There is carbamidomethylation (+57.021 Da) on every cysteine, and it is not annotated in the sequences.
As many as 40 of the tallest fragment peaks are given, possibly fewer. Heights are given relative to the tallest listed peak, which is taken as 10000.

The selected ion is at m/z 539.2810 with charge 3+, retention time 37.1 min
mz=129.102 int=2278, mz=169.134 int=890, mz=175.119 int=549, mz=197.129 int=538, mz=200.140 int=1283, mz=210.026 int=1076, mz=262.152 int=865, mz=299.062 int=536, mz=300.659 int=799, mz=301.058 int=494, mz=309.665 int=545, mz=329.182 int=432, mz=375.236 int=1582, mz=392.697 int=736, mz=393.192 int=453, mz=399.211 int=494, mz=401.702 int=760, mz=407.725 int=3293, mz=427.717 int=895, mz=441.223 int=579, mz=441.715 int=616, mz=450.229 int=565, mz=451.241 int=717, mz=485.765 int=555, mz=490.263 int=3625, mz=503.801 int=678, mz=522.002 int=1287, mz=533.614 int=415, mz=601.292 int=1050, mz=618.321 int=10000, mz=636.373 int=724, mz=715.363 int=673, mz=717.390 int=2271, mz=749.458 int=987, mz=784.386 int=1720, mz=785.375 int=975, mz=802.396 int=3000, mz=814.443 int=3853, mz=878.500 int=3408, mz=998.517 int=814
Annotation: y(1) = 175.119 | y(2) = 262.152 | y(3) = 375.236 | y(4) = 490.263 | y(5) = 618.321 | y(5)²⁺ = 309.665 | y(6) = 717.390 | y(7) = 814.443 | y(7)²⁺ = 407.725 | y(8)²⁺ = 451.241 | b(6) = 715.363 | b(7) = 802.396 | b(7)²⁺ = 401.702 | b(8)²⁺ = 450.229 | b(9) = 998.517 | y(5)-NH3 = 601.292 | y(5)-H2O²⁺ = 300.659 | y(7)-NH3²⁺ = 399.211 | b(7)-H2O = 784.386 | b(7)-NH3 = 785.375 | b(7)-H2O²⁺ = 392.697 | b(7)-NH3²⁺ = 393.192 | b(8)-H2O²⁺ = 441.223 | b(8)-NH3²⁺ = 441.715 | int PV-CO = 169.134 | int PV = 197.129
Proposed peptides: {"IKEETNSPVQDLSR": "98%"}
Elemental formula: C67H114N20O26; Calculated monoisotopic mass: 1614.8213 Da; Matched intensity: 74%; Bonds covered: 8 of 13; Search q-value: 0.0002; Protein match: Bifunctional chorismate mutase/prephenate dehydratase (pheA, A0A916KLX1); Species: Dehalococcoides mccartyi; Observed mass: 1614.821 Da; Stretches of unproven order: I1-N6

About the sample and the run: The analysed material came from Dehalococcoides mccartyi CBDB1. Urea lysis with freeze/thaw and sonication, DTT/IAA, trypsin digestion, C18 desalting; acetyl-lysine peptides enriched with PTMScan antibody beads; nanoLC C18 100 min gradient, Orbitrap Fusion or Q Exactive HF, HCD data-dependent acquisition. Sample details: strain: CBDB1; material: cells; medium: carbonate-buffered synthetic medium with acetate, hydrogen and 1,2,3-trichlorobenzene. The digestion used trypsin.